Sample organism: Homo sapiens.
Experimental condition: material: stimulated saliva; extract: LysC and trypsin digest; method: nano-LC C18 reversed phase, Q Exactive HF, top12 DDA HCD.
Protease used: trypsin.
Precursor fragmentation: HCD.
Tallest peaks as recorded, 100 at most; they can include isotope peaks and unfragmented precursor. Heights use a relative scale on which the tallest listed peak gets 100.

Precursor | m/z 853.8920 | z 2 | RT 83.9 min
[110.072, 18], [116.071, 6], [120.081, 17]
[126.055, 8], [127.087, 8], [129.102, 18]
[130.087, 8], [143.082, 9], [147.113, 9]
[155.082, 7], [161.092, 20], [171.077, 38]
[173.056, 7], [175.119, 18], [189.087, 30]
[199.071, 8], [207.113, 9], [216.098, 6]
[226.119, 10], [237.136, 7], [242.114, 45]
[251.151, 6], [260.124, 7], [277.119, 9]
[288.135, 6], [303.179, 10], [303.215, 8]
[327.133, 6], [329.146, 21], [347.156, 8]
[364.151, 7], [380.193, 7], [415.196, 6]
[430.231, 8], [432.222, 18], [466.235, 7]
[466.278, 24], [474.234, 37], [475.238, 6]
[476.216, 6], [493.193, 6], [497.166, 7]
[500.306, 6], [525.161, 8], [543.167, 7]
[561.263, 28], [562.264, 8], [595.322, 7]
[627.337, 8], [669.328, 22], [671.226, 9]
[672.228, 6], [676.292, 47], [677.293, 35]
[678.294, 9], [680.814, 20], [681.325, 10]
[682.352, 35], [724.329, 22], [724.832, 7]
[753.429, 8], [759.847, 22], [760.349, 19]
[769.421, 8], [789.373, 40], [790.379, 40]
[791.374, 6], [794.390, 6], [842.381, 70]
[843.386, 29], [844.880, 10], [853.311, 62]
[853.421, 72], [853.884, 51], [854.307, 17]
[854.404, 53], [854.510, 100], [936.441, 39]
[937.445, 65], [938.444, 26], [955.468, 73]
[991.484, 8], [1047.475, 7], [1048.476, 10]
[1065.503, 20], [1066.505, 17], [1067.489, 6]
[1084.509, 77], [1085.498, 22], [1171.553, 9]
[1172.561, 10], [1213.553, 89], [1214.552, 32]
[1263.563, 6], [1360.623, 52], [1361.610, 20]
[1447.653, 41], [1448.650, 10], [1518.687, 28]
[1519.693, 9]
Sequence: STASFEELC[Carbamidomethyl]SEYRK (prob. 99%)
Formula: C72H111N19O27S
Monoisotopic mass: 1705.7618 Da
Precursor mass error: +4.5 ppm
Share of listed intensity explained: 47%
Bond coverage: 12 of 13
Protein match: Serine protease inhibitor Kazal-type 5 (SPINK5, Q9NQ38)
Taxon: Homo sapiens
Measured neutral mass: 1705.769 Da
Residues whose order the peaks leave open: S1-T2
Identified fragments: 120.081 immonium F, 129.102 y(1)-H2O, 130.087 y(1)-NH3, 147.113 y(1), 161.092 a(2), 171.077 b(2)-H2O, 189.087 b(2), 242.114 b(3)-H2O, 260.124 b(3), 277.119 internal-FE, 303.215 y(2), 329.146 b(4)-H2O, 347.156 b(4), 364.151 internal-SFE, 466.278 y(3), 476.216 b(5)-H2O, 493.193 internal-SFEE, 595.322 y(4), 680.814 y(10) 2+, 682.352 y(5), 724.329 y(11) 2+, 724.832 y(11) 2+ iso1, 759.847 y(12) 2+, 760.349 y(12) 2+ iso1, 842.381 y(6), 843.386 y(6) iso1, 844.880 prec-H2O 2+, 853.884 prec 2+, 955.468 y(7), 1067.489 y(8)-NH3, 1084.509 y(8), 1213.553 y(9), 1214.552 y(9) iso1, 1360.623 y(10), 1447.653 y(11), 1448.650 y(11) iso1, 1518.687 y(12), 1519.693 y(12) iso1